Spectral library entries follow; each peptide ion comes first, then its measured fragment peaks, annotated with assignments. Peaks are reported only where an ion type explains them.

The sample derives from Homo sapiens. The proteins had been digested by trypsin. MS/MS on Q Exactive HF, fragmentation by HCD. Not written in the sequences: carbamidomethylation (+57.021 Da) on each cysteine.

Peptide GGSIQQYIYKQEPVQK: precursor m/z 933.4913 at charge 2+
129.10	33	y1-H2O+
136.08	12	imm(Y)
147.11	14	y1+
169.13	17	int. PV-CO
197.13	12	int. PV
202.08	28	b3+
242.15	21	int. IQ
257.12	23	int. QQ
257.16	33	y2-H2O+
258.14	47	y2-NH3+
275.17	39	y2+
287.17	28	a4+
297.16	34	b4-H2O+
315.17	24	b4+
325.19	22	int. PVQ
425.21	12	b5-H2O+
443.22	19	b5+
471.29	100	y4+
571.28	15	b6+
582.33	20	y5-H2O+
600.34	16	y5+
710.39	11	y6-H2O+
711.37	18	y6-NH3+
728.39	24	y6+
734.35	21	b7+
767.90	16	y12-NH3++
847.43	13	b8+
856.49	36	y7+
1010.49	20	b9+
1019.55	66	y8+
1132.63	50	y9+
1295.70	54	y10+
1395.69	24	b12+
1406.72	21	y11-NH3+
1423.76	24	y11+
1424.76	25	y11+ iso1
1534.80	13	y12-NH3+
1551.82	14	y12+
1552.82	16	y12+ iso1
Match probability: 0.99

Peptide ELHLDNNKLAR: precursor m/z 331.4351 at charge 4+
110.07	87	imm(H)
158.09	12	y1-NH3+
175.12	43	y1+
181.59	8	b3-H2O++
223.16	11	int. LH-CO
229.13	11	y2-NH3+
246.16	100	y2+
251.15	21	int. LH
292.68	6	y5-NH3++
301.19	6	y5++
349.70	10	y6-NH3++
358.22	9	y6++
359.24	76	y3+
360.87	11	y9+++
362.18	57	b3-H2O+
407.21	9	y7-NH3++
415.73	10	y7++
463.75	6	y8-NH3++
472.27	5	y8++
475.27	11	b4-H2O+
487.34	12	y4+
584.35	4	y5-NH3+
590.29	14	b5-H2O+
601.38	4	y5+
704.34	4	b6-H2O+
Match probability: 0.99

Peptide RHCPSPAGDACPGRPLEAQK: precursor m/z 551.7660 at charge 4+
129.10	75	y1-H2O+
130.09	28	y1-NH3+
133.04	22	imm(C(cam))
147.11	40	y1+
226.12	19	int. PAG
227.60	39	b3++
244.09	18	int. AGD
294.17	28	b2+
310.64	62	b5-H2O++
319.65	57	b5++
341.15	21	int. PAGD
346.21	14	y3+
454.20	78	b3+
498.29	15	y9++
610.29	20	a5+
620.27	32	b5-H2O+
638.28	46	b5+
671.34	36	y12++
699.85	100	y13++
735.37	25	y14++
783.89	40	y15++
995.56	57	y9+
1155.59	15	y10+
Match probability: 0.99